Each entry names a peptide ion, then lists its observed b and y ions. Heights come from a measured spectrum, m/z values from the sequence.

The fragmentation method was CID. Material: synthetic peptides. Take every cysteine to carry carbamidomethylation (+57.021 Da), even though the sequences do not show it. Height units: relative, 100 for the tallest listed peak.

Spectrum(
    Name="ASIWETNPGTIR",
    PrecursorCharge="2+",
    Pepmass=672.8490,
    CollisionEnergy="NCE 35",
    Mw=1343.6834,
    masses=[1186.621,1170.579,1073.537,1057.495,956.447,899.426,887.458,802.373,758.416,688.330,657.368,637.330,593.814,587.282,543.325,537.272,458.240,446.272,444.233,389.251,329.188,288.203,272.160],
    heights=[1,6,42,6,5,2,57,39,63,9,38,2,38,17,100,44,17,5,1,7,1,8,3],
    label=["y10","b11","y9","b10","b9","b8","y8","b7","y7","b6","y6","y11^2","y10^2","b5","y5","y9^2","b4","y4","y8^2","y3","y6^2","y2","b3"]
)

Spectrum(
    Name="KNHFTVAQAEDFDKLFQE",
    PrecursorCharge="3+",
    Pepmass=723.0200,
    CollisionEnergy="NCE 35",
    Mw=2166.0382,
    masses=[1503.686,1440.664,1388.659,1241.591,1241.568,1170.531,1126.564,1041.489,1019.979,1010.500,997.521,962.957,946.471,926.484,926.462,894.428,872.936,820.894,816.394,798.426,779.393,770.370,752.347,727.389,694.833,664.366,628.320,621.299,621.288,585.769,563.786,536.271,527.273,521.248,499.264,463.746,463.735,423.187,399.716,390.200,380.204,364.198,276.119,243.145],
    heights=[1,1,1,3,3,6,1,11,1,63,3,2,100,11,11,2,42,1,11,4,8,1,8,1,8,7,2,20,20,1,21,2,2,1,15,13,13,5,2,1,1,1,10,1],
    label=["b13","y12","b12","b11","y10","y9","b10","y8","y17^2","b17^2","b9","y16^2","b16^2","b8","y7","y15^2","b15^2","y14^2","b14^2","b7","y6","y13^2","b13^2","b6","b12^2","y5","b5","b11^2","y10^2","y9^2","b10^2","y4","b4","y8^2","b9^2","b8^2","y7^2","y3","b7^2","y6^2","b3","b6^2","y2","b2"]
)

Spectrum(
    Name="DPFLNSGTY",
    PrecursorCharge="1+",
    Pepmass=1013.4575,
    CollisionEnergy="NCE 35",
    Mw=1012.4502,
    masses=[898.430,832.384,801.378,731.336,674.314,654.309,587.282,541.225,473.239,427.182,360.155,340.150,283.129],
    heights=[8,100,13,34,56,24,56,24,32,3,24,1,1],
    label=["y8","b8","y7","b7","b6","y6","b5","y5","b4","y4","b3","y3","y2"]
)

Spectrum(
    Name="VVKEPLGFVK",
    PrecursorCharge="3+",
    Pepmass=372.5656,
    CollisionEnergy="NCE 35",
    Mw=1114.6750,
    masses=[870.508,789.451,723.440,666.419,660.408,563.355,553.334,508.811,485.292,459.276,456.282,450.271,435.758,395.229,393.250,362.224,333.713,330.708,327.239,282.181,277.171,246.181,228.644,225.639,199.144,197.128,147.113],
    heights=[1,2,1,1,2,2,7,45,3,100,3,53,2,1,3,1,19,3,1,1,5,2,2,3,9,2,3],
    label=["b8","y7","b7","b6","y6","y5","b5","y9^2","b9^2","y8^2","b4","y4","b8^2","y7^2","y3","b7^2","b6^2","y6^2","b3","y5^2","b5^2","y2","b4^2","y4^2","b2","y3^2","y1"]
)

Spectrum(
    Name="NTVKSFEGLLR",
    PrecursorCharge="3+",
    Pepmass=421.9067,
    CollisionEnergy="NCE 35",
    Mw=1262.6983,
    masses=[976.510,863.426,821.452,806.404,734.420,677.362,587.351,575.335,545.301,530.293,524.811,488.759,475.277,458.309,443.261,403.706,401.287,367.713,339.184,315.166,294.179,288.203,265.650,229.658,222.134,216.098,201.147,175.119],
    heights=[1,1,1,1,1,1,4,17,1,1,100,1,19,29,1,8,29,2,1,2,2,11,1,3,1,12,1,3],
    label=["b9","b8","y7","b7","y6","b6","y5","y10^2","b10^2","b5","y9^2","b9^2","y8^2","y4","b4","b7^2","y3","y6^2","b6^2","b3","y5^2","y2","b5^2","y4^2","b4^2","b2","y3^2","y1"]
)

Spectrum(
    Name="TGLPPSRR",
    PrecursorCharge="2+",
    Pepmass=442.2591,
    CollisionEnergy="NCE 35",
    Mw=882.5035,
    masses=[709.399,612.358,553.298,515.305,418.252,391.735,369.213,363.224,355.203,331.220,306.682,272.160,258.156,175.119,159.076],
    heights=[8,18,4,10,3,3,5,6,2,2,100,7,7,11,3],
    label=["b7","y5","b6","y4","y3","y7^2","b4","y6^2","b7^2","y2","y5^2","b3","y4^2","y1","b2"]
)

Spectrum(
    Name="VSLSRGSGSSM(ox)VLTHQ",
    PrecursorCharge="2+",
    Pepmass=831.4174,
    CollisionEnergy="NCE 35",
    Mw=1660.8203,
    masses=[1515.758,1378.699,1362.643,1277.652,1275.611,1164.568,1119.510,1065.499,1062.488,975.456,918.464,918.435,831.432,831.403,781.883,758.383,744.400,744.371,738.367,689.853,687.378,681.825,639.330,638.309,600.346,597.336,582.788,560.259,543.325,533.253,498.267,488.232,416.220,387.224,385.183,300.192,284.135],
    heights=[7,77,2,86,2,35,12,16,8,11,11,11,1,1,24,100,62,62,15,15,15,17,8,5,8,13,9,6,13,7,24,1,3,2,30,1,34],
    label=["b15","b14","y13","b13","y12","b12","y11","b11","y10","y9","b10","y8","b9","y7","y15^2","b15^2","b8","y6","y14^2","b14^2","b7","y13^2","b13^2","y12^2","b6","y5","b12^2","y11^2","b5","b11^2","y4","y9^2","b9^2","b4","y3","b3","y2"]
)

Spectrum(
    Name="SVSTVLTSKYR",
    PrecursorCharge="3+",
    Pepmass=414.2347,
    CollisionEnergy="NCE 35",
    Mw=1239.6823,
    masses=[866.509,767.441,654.357,587.340,577.332,553.309,533.793,527.798,484.282,474.256,466.277,452.261,433.758,384.224,338.182,327.682,277.158,274.140,187.108,175.119],
    heights=[1,1,2,1,1,1,1,100,2,1,1,1,1,1,1,1,1,1,7,1],
    label=["y7","y6","y5","b6","y10^2","y4","b10^2","y9^2","y8^2","b5","y3","b9^2","y7^2","y6^2","y2","y5^2","y4^2","b3","b2","y1"]
)